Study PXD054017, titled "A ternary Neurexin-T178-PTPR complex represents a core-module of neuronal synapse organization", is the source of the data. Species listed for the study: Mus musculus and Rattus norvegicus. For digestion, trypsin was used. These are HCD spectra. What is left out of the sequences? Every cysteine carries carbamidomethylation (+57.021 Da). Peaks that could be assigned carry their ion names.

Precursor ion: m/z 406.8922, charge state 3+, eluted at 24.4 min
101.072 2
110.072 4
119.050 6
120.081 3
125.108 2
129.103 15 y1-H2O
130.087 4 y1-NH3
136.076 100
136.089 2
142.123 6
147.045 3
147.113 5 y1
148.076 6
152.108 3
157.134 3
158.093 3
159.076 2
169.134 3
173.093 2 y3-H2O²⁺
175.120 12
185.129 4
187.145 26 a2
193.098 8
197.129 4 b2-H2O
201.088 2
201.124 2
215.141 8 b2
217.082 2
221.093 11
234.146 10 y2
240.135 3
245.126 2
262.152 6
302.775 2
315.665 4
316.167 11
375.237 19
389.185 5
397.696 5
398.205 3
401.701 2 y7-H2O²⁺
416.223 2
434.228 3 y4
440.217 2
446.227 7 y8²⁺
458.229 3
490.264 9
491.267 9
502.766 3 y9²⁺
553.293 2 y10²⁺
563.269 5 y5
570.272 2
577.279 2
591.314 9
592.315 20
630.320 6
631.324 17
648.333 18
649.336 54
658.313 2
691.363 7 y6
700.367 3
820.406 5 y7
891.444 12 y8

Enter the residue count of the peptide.
Its length is 11 residues.

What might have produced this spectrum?
LTIAEKEAESK
Estimated probability: 0.99
Not ruled out: -
Probably co-isolated: YGTDLSR (2+, m/z 406.20): 175.120 -> y1, 221.093 -> b2, 262.152 -> y2, 375.237 -> y3, 490.264 -> y4, 591.314 -> y5, 648.333 -> y6